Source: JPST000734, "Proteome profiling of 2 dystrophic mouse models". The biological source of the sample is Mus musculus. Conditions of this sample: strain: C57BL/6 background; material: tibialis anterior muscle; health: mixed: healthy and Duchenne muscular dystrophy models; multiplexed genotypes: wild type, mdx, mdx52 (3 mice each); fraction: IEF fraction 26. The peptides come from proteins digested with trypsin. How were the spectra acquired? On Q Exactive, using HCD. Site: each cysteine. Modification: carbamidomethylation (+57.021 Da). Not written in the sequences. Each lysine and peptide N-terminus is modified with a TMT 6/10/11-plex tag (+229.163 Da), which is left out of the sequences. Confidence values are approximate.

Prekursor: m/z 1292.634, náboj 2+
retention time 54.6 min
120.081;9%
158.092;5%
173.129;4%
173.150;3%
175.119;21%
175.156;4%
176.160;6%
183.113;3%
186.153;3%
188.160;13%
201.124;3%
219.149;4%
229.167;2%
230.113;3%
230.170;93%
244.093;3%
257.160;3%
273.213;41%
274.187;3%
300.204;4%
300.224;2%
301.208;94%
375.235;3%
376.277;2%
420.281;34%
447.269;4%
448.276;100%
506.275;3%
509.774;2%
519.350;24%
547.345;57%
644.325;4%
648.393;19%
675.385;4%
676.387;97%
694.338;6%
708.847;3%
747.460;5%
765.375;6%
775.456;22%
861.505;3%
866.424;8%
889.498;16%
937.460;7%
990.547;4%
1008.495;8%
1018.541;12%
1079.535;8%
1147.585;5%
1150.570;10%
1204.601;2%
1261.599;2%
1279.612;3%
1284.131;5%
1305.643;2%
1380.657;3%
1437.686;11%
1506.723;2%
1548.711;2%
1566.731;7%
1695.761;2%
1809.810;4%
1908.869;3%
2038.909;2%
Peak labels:
| m/z | ion |
|---|---|
| 120.081 | imm(F) |
| 158.092 | y1-NH3 |
| 173.129 | int. TV-CO |
| 175.119 | y1 |
| 183.113 | int. TV-H2O |
| 201.124 | int. TV |
| 230.113 | int. TAG |
| 230.170 | tag ion |
| 244.093 | int. NE |
| 257.160 | y2-NH3 |
| 273.213 | a1 |
| 274.187 | y2 |
| 301.208 | b1 |
| 375.235 | y3 |
| 420.281 | a2 |
| 448.276 | b2 |
| 506.275 | y4 |
| 519.350 | a3 |
| 547.345 | b3 |
| 648.393 | a4 |
| 676.387 | b4 |
| 694.338 | y6 |
| 747.460 | a5 |
| 765.375 | y7 |
| 775.456 | b5 |
| 861.505 | a6 |
| 866.424 | y8 |
| 889.498 | b6 |
| 937.460 | y9 |
| 990.547 | a7 |
| 1008.495 | y10 |
| 1018.541 | b7 |
| 1079.535 | y11 |
| 1147.585 | b8 |
| 1150.570 | y12 |
| 1204.601 | b9 |
| 1261.599 | y13-H2O |
| 1279.612 | y13 |
| 1284.131 | precursor-NH3 2+ |
| 1305.643 | b10 |
| 1380.657 | y14 |
| 1437.686 | y15 |
| 1548.711 | y16-H2O |
| 1566.731 | y16 |
| 1695.761 | y17 |
| 1809.810 | y18 |
| 1908.869 | y19 |
Best hit: AFVEVNEEGTEAAAATAGMMTVR
Match confidence: near certain, 99%
PTMs: only the fixed ones
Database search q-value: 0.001
Order not shown by the fragments: G18-M19